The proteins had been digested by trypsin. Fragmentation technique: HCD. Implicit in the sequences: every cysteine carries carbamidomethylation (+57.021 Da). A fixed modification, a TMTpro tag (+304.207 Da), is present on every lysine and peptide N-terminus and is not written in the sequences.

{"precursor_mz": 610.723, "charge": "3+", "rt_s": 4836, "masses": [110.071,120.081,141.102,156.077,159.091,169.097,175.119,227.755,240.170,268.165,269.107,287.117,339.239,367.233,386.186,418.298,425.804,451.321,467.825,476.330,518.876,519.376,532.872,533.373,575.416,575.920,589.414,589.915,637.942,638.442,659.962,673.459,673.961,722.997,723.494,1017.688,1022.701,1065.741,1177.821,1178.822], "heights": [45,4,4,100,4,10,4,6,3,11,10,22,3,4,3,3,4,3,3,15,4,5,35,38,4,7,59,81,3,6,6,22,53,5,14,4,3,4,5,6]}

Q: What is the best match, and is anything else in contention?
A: KLTLLPAVVMH, probability 0.99

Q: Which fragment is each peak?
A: 110.07 -> imm H, 141.10 -> int PA-CO, 156.08 -> y1, 169.10 -> int PA, 268.17 -> int PAV, 269.11 -> y2-H2O, 287.12 -> y2, 367.23 -> int PAVV, 386.19 -> y3, 425.80 -> b2++, 476.33 -> b3++, 532.87 -> b4++, 533.37 -> b4++ isotope, 589.41 -> b5++, 589.92 -> b5++ isotope, 637.94 -> b6++, 673.46 -> b7++, 723.00 -> b8++, 1177.82 -> b5, 1178.82 -> b5 isotope

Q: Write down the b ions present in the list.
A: b2, b3, b4, b5, b6, b7 and b8.